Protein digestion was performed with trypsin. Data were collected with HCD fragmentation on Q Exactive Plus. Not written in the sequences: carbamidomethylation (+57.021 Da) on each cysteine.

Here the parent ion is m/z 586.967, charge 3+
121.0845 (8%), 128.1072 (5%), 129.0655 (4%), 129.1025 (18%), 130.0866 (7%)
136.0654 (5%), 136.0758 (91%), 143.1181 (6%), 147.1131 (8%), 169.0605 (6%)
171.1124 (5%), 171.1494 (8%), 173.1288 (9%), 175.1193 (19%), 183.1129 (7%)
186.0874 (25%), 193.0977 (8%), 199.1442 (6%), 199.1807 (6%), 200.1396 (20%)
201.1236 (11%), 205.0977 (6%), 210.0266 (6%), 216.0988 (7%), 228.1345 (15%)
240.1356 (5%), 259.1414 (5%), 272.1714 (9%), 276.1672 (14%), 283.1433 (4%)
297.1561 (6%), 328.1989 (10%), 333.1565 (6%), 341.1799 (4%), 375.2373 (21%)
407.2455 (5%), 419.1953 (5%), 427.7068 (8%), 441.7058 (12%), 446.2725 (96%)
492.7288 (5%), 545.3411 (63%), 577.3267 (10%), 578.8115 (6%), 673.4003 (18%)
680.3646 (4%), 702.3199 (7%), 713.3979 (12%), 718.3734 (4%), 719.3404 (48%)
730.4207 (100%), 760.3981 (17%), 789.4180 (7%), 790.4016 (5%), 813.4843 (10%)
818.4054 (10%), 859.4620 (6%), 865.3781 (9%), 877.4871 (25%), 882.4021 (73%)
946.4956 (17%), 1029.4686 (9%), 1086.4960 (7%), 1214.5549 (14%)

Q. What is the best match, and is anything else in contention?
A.
- KVM[+15.9949]ETNYFGQVAVTR, probability 99%

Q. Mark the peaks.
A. {"imm Y": 136.0758, "int. VA-CO": 143.1181, "int. VA": 171.1124, "int. VT-CO": 173.1288, "y1": 175.1193, "int. VT-H2O": 183.1129, "int. GQ": 186.0874, "int. QV-CO": 200.1396, "int. VT": 201.1236, "int. FG": 205.0977, "int. TN": 216.0988, "int. QV": 228.1345, "y2-NH3": 259.1414, "y2": 276.1672, "y6-H2O(2+)": 328.1989, "int. FGQ": 333.1565, "y3": 375.2373, "b7(2+)": 441.7058, "y4": 446.2725, "y5": 545.3411, "y6": 673.4003, "b6-NH3": 702.3199, "y7-NH3": 713.3979, "b6": 719.3404, "y7": 730.4207, "b7-CH4SO": 818.4054, "b7-NH3": 865.3781, "y8": 877.4871, "b7": 882.4021, "b8": 1029.4686, "b9": 1086.4960, "b10": 1214.5549}

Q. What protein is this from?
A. Ketoreductase domain-containing protein (WBGene00304618, A0A8R1Z853, Pristionchus pacificus), residues 148 to 162.

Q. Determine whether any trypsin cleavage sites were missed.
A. The peptide has 1, after K1.

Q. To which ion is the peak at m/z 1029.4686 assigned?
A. Peak m/z 1029.4686 -> b8: the first 8 residues (KVMETNYF), charge 1+.

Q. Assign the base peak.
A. The peak at m/z 730.4207 belongs to y7, i.e. the last 7 residues (GQVAVTR), charge 1+.